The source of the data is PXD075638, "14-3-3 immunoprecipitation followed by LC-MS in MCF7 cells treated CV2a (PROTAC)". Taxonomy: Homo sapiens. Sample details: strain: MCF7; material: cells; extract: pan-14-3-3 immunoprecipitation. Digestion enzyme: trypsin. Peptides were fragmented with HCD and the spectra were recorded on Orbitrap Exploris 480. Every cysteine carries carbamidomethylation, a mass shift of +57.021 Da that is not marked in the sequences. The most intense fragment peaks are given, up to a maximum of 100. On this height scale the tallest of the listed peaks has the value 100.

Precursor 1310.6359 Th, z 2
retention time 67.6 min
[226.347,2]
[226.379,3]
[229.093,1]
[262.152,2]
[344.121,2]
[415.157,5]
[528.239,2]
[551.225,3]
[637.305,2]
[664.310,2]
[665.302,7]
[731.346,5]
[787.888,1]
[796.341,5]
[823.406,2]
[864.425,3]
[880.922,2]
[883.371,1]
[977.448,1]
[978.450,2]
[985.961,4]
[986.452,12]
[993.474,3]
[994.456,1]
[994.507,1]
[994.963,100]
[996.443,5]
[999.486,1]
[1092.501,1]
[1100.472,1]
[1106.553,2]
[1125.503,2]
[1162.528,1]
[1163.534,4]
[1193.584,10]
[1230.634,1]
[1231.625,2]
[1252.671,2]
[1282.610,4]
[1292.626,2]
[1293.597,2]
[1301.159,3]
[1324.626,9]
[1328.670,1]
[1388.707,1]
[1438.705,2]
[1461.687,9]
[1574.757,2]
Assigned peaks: y2 262.152; y4 551.225; y5 664.310; y7 864.425; y8 993.474; y9 1106.553; y10 1193.584; y11 1324.626; y12 1461.687; y12²⁺ 731.346; y13 1574.757; y13²⁺ 787.888; y14²⁺ 823.406; y15²⁺ 880.922; y17²⁺ 994.963; y17-H2O²⁺ 985.961; y17-NH3²⁺ 986.452; internal NN 229.093; internal NND 344.121; internal NNDA 415.157
Likeliest peptide: QFVEKNNDALHMSLESLICESR - almost certain, 99%
Mods: only the fixed ones
Calculated mass: 2619.2421 Da
Precursor mass error: +5.8 ppm
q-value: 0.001
Species: Homo sapiens
Neutral mass: 2619.257 Da
Cleavage: one end was not made by the enzyme
Order not fixed by the main ion series: Q1-K5, S16-L17, C19-E20, S21-R22